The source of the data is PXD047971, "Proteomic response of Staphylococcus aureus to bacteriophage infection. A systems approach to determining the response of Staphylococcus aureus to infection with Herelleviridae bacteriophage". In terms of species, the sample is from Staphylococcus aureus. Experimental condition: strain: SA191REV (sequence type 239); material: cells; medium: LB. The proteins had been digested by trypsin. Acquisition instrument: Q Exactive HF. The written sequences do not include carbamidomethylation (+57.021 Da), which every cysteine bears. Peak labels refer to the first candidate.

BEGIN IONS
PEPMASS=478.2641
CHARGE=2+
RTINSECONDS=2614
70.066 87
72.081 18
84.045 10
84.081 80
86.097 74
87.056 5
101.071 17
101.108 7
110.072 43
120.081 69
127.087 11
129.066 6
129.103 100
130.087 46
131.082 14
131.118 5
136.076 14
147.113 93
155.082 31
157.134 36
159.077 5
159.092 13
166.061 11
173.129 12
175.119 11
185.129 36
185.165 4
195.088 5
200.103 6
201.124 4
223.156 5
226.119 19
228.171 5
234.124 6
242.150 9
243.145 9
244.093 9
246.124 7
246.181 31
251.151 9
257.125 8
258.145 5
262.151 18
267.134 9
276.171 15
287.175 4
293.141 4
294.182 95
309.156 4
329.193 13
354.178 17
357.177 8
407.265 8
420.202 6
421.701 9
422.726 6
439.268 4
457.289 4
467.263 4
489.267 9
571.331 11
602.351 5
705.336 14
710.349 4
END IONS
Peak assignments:
147.113 y1
246.181 y2
489.267 y5
602.351 y6
155.082 b2
226.119 b3
354.178 b4
467.263 b5
710.349 b8
129.103 y1-H2O
130.087 y1-NH3
228.171 y2-H2O
127.087 a2
439.268 a5
242.150 LGA internal
244.093 GAD internal
257.125 GAQ internal
357.177 LGAD internal
70.066 imm. P
72.081 imm. V
84.045 imm. Q-NH3
84.081 imm. K-NH3
86.097 imm. L/I
101.071 imm. Q
101.108 imm. K
Peptide: PGAQLGADVK, probability 0.99
Chemical formula: C41H70N12O14; Calculated mass: 954.5134 Da; Precursor mass error: +0.2 ppm; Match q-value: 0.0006; Protein: Bifunctional protein GlmU (glmU, Q99WA4); Position in protein: 333-342; Stretches of unproven order: P1-G2, G6-D8